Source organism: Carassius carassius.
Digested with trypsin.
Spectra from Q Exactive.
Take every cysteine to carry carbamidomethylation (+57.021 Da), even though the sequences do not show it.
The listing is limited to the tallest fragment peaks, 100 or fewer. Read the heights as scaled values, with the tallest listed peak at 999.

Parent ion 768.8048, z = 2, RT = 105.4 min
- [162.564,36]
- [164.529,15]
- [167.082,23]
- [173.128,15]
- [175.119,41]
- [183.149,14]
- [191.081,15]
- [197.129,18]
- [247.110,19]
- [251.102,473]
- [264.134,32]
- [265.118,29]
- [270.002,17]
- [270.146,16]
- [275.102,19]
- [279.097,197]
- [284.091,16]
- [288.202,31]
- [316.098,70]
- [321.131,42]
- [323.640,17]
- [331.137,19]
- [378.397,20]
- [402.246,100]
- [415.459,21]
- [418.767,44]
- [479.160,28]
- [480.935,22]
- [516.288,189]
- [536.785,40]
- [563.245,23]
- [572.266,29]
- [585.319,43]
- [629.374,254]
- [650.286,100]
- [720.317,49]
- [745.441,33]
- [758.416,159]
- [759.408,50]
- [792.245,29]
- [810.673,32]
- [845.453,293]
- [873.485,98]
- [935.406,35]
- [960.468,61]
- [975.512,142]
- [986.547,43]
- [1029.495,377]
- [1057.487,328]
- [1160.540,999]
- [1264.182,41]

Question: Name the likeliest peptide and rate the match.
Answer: DYMS[Phospho]DSELNNLR
Match confidence: very strong

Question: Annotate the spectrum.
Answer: y1 175.119, y2 288.202, y3 402.246, y4 516.288, y5 629.374, y6 758.416, y7 845.453, y8 960.468, b2 279.097, y9-98 1029.495, y10-98 1160.540, b4-98 479.160, a2 251.102

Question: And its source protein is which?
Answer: Protein bassoon isoform X1 (LOC113107796, A0A6P6PZR4, Carassius auratus), residues 3089 to 3100 (not unique: other genes encoding it, 3).

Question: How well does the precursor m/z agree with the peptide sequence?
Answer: m/z calculated: 768.8054. Resulting error: -0.8 ppm.